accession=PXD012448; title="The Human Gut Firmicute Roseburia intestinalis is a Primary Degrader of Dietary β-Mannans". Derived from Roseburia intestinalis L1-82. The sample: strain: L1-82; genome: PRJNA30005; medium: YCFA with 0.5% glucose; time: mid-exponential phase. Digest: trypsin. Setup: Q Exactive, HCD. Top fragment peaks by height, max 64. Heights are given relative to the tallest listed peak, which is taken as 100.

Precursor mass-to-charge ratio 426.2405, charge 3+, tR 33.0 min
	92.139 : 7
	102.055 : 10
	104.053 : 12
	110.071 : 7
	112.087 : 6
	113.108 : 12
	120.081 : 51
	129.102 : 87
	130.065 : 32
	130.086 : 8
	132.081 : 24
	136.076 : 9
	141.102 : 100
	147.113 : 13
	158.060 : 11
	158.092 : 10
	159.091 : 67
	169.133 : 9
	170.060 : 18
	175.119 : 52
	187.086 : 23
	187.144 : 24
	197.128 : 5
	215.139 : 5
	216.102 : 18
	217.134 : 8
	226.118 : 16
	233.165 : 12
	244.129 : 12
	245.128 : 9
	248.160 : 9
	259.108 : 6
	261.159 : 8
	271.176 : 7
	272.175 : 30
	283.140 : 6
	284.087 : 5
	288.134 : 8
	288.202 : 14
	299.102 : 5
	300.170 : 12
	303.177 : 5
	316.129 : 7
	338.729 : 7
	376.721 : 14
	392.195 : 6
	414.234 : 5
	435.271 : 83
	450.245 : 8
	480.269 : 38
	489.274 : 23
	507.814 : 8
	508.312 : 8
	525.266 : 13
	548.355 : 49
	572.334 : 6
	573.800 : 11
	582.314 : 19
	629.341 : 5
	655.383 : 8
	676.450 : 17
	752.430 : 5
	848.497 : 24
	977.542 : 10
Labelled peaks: y1 +R (175.119) | y2 +L (288.202) | y3 +F (435.271) | y4 +I (548.355) | y5 +K (676.450) | y5^2 (338.729) | y7 +GD (848.497) | y8 +E (977.542) | y8^2 (489.274) | y9^2 +W (582.314) | b2 +LW (300.170) | y1-NH3 (158.092) | y2-NH3 (271.176) | y8-H2O^2 (480.269) | y9-NH3^2 (573.800) | a2 (272.175) | internal IF-CO (233.165) | internal DK (244.129) | internal IF (261.159) | internal WE-CO (288.134) | internal WE (316.129) | internal GDKI (414.234) | imm(E) (102.055) | imm(R-NH3) (112.087) | imm(F) (120.081) | imm(W) (159.091)
Call: LWEGDKIFLR
Estimated probability: 0.99
Formula: C61H93N15O15 | Monoisotopic mass: 1275.6976 Da | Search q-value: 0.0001 | Taxon: Roseburia intestinalis | Precursor neutral mass: 1275.700 Da